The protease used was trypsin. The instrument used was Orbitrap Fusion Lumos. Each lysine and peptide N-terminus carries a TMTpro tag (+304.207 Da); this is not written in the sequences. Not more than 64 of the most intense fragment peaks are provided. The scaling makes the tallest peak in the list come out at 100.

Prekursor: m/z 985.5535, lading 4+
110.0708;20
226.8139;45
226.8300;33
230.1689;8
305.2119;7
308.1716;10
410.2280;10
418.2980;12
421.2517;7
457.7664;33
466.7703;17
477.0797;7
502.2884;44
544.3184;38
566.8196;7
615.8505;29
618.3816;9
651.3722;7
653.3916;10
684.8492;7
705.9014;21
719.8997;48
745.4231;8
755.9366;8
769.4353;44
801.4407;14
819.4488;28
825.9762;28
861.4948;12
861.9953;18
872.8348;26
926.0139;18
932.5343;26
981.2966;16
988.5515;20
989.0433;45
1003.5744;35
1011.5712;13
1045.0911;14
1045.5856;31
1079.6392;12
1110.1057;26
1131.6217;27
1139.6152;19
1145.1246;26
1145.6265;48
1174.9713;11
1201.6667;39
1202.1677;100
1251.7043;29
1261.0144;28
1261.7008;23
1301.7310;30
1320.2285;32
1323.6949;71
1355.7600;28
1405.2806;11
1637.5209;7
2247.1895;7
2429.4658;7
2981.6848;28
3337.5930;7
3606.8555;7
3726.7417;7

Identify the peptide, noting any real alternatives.
LAEGGSLAQVAHVIAELGYKPSPLAAQDNLAAR
ID confidence: almost certain

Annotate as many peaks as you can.
y5 at 544.3184 | y11 at 1139.6152 | y13 at 1323.6949 | y16²⁺ at 988.5515 | y17²⁺ at 1045.0911 | y19²⁺ at 1145.1246 | y20²⁺ at 1201.6667 | y20³⁺ at 801.4407 | b1 at 418.2980 | b3 at 618.3816 | b6 at 819.4488 | b7 at 932.5343 | b8 at 1003.5744 | b9 at 1131.6217 | b11 at 1301.7310 | b12²⁺ at 719.8997 | b13²⁺ at 769.4353 | b14²⁺ at 825.9762 | b15²⁺ at 861.4948 | b16²⁺ at 926.0139 | b20³⁺ at 872.8348 | p-NH3⁴⁺ at 981.2966 | internal-VAH at 308.1716 | internal-AHVI at 421.2517 | internal-GYK at 653.3916 | imm. H at 110.0708 | whole tag at 305.2119 | b15²⁺ 13C at 861.9953 | y17²⁺ 13C at 1045.5856 | y19²⁺ 13C at 1145.6265 | y20²⁺ 13C at 1202.1677